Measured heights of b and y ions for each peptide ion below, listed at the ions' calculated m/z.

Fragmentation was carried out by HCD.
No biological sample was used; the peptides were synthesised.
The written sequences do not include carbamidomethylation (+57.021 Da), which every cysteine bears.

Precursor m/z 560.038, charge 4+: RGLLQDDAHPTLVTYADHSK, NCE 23
360.669: 22 <y6++>, 411.193: 44 <y7++>, 480.581: 22 <y13+++>, 486.231: 22 <y4>, 503.757: 11 <b9++>,
506.607: 11 <b14+++>, 557.268: 56 <y5>, 602.807: 11 <b11++>, 616.320: 22 <y11++>, 659.349: 100 <b12++>,
708.883: 100 <b13++>, 720.331: 56 <y6>, 759.407: 44 <b14++>, 798.410: 11 <b7>, 821.379: 33 <y7>

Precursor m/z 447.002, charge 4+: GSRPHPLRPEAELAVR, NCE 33
145.061: 2 <b2>, 173.116: 1 <y3++>, 175.119: 27 <y1>, 229.658: 3 <y4++>, 268.140: 16 <b5++>,
274.187: 13 <y2>, 301.162: 14 <b3>, 345.224: 47 <y3>, 376.540: 5 <b10+++>, 398.215: 7 <b4>,
400.220: 3 <b11+++>, 417.579: 37 <y11+++>, 442.745: 16 <y8++>, 443.234: 14 <b12+++>, 451.259: 2 <b8++>,
458.309: 32 <y4>, 480.928: 2 <b13+++>, 495.616: 2 <y13+++>, 520.796: 12 <y9++>, 535.274: 57 <b5>,
547.650: 2 <y14+++>, 564.307: 10 <b10++>, 576.660: 2 <y15+++>, 577.338: 43 <y10++>, 587.351: 8 <y5>,
599.826: 8 <b11++>, 625.864: 100 <y11++>, 658.388: 5 <y6>, 664.347: 32 <b12++>, 720.889: 5 <b13++>,
742.920: 2 <y13++>, 756.408: 3 <b14++>, 884.484: 8 <y8>

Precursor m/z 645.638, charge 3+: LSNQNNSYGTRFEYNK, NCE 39
147.113: 100 <y1>, 201.123: 39 <b2>, 261.156: 56 <y2>, 315.166: 9 <b3>, 424.219: 26 <y3>,
507.754: 31 <y8++>, 553.262: 17 <y4>, 589.285: 15 <y9++>, 632.801: 14 <y10++>, 689.823: 7 <y11++>,
700.330: 12 <y5>, 746.844: 9 <y12++>, 856.431: 12 <y6>, 957.479: 15 <y7>, 1014.500: 58 <y8>,
1177.564: 30 <y9>, 1264.596: 34 <y10>, 1378.639: 18 <y11>, 1492.682: 17 <y12>

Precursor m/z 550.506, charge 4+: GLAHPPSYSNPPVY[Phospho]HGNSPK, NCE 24
147.113: 1 <y1>, 171.113: 3 <b2>, 244.166: 1 <y2>, 379.209: 2 <b4>, 392.513: 34 <y10+++>,
430.527: 3 <y11+++>, 512.746: 2 <b10++>, 539.740: 23 <y9++>, 588.266: 100 <y10++>, 607.605: 3 <y16+++>,
645.287: 10 <y11++>, 660.346: 11 <b7>, 676.970: 13 <y18+++>, 688.803: 11 <y12++>, 823.410: 12 <b8>,
910.442: 3 <b9>, 910.904: 8 <y16++>, 1024.485: 8 <b10>

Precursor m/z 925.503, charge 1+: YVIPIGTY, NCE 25
263.139: 6 <b2>, 340.150: 2 <y3>, 376.223: 3 <b3>, 473.276: 5 <b4>, 550.287: 100 <y5>,
586.360: 2 <b5>, 643.381: 3 <b6>, 663.371: 11 <y6>, 744.429: 4 <b7>

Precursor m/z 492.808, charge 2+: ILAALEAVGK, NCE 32
147.113: 2 <y1>, 204.134: 17 <y2>, 227.175: 63 <b2>, 298.213: 14 <b3>, 303.203: 22 <y3>,
308.687: 1 <y6++>, 369.250: 4 <b4>, 374.240: 23 <y4>, 503.282: 15 <y5>, 616.366: 18 <y6>,
687.404: 27 <y7>, 758.441: 100 <y8>, 871.525: 19 <y9>

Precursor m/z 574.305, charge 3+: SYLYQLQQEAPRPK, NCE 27
244.166: 2 <y2>, 249.163: 6 <y4++>, 251.103: 32 <b2>, 364.187: 9 <b3>, 477.262: 2 <y8++>,
497.319: 14 <y4>, 527.250: 1 <b4>, 533.804: 8 <y9++>, 568.357: 9 <y5>, 597.833: 21 <y10++>,
679.365: 71 <y11++>, 697.399: 7 <y6>, 735.907: 100 <y12++>, 817.438: 3 <y13++>, 825.458: 9 <y7>,
953.516: 7 <y8>, 1066.600: 7 <y9>, 1194.659: 1 <y10>

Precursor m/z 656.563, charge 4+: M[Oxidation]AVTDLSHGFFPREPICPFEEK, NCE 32
147.113: 41 <y1>, 219.080: 38 <b2>, 276.155: 31 <y2>, 318.148: 32 <b3>, 405.198: 7 <y3>,
510.247: 6 <y8++>, 552.266: 11 <y4>, 630.638: 33 <y15+++>, 647.307: 6 <b6>, 649.319: 33 <y5>,
652.819: 7 <y10++>, 659.649: 12 <y16+++>, 660.308: 13 <b12++>, 697.344: 20 <y17+++>, 701.345: 21 <y11++>,
735.686: 27 <y18+++>, 769.369: 100 <y19+++>, 774.879: 23 <y12++>, 802.391: 36 <y20+++>, 826.070: 15 <y21+++>,
848.414: 18 <y13++>, 876.924: 82 <y14++>, 907.948: 6 <b16++>, 945.454: 27 <y15++>, 987.964: 5 <b17++>,
988.970: 23 <y16++>, 1019.487: 6 <y8>, 1045.512: 5 <y17++>, 1103.025: 9 <y18++>

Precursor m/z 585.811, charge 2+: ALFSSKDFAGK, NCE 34
147.113: 17 <y1>, 185.128: 62 <b2>, 204.134: 32 <y2>, 275.171: 16 <y3>, 332.197: 10 <b3>,
376.701: 8 <y7++>, 419.229: 2 <b4>, 420.217: 29 <y8++>, 422.240: 38 <y4>, 493.751: 78 <y9++>,
537.267: 34 <y5>, 550.293: 18 <y10++>, 665.362: 20 <y6>, 749.383: 9 <b7>, 752.394: 45 <y7>,
839.426: 100 <y8>, 896.451: 3 <b8>, 967.488: 2 <b9>, 986.494: 83 <y9>, 1024.510: 1 <b10>,
1099.578: 2 <y10>

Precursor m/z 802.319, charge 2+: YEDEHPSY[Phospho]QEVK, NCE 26
147.113: 13 <y1>, 246.181: 17 <y2>, 293.113: 5 <b2>, 408.140: 6 <b3>, 503.282: 3 <y4>,
534.232: 17 <y8++>, 537.183: 7 <b4>, 598.753: 16 <y9++>, 615.211: 1 <b9++>, 656.266: 34 <y10++>,
674.242: 60 <b5>, 679.732: 13 <b10++>, 720.788: 9 <y11++>, 729.266: 3 <b11++>, 746.312: 1 <y5>,
833.344: 6 <y6>, 930.397: 100 <y7>, 1067.456: 12 <y8>, 1101.356: 3 <b8>, 1196.498: 1 <y9>,
1229.415: 3 <b9>, 1311.525: 3 <y10>, 1358.457: 17 <b10>, 1457.526: 12 <b11>

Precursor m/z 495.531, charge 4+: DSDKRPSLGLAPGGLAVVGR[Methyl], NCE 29
189.135: 6 <y1>, 222.650: 6 <y4++>, 246.156: 21 <y2>, 258.169: 4 <y5++>, 345.224: 72 <y3>,
420.259: 4 <y9++>, 432.230: 5 <b13+++>, 444.293: 63 <y4>, 451.237: 2 <b14+++>, 515.330: 61 <y5>,
535.285: 5 <b10++>, 570.804: 38 <b11++>, 619.330: 3 <b12++>, 628.414: 2 <y6>, 647.841: 11 <b13++>,
676.352: 100 <b14++>, 732.894: 43 <b15++>, 742.457: 4 <y8>, 768.412: 25 <b16++>, 1069.564: 3 <b10>,
1140.601: 19 <b11>, 1351.696: 2 <b14>